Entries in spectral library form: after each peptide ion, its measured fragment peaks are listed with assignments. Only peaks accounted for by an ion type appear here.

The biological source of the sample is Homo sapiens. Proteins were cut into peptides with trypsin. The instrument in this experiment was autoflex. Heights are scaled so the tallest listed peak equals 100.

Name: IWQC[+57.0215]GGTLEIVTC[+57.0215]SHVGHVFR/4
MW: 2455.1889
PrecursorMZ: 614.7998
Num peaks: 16
421.2507 15 y3
469.7495 14 y8 2+
549.7672 53 y9 2+
558.3055 21 y4
600.2888 100 y10 2+
649.8246 74 y11 2+
685.2795 23 b6-NH3
702.3157 23 b6
706.3636 57 y12 2+
714.4075 66 y6
719.6837 15 y19 3+
770.8876 40 y13 2+
786.3188 33 b7-NH3
803.3576 59 b7
938.4878 46 y8
1006.4777 15 y18-NH3 2+
How sure: firm, 99%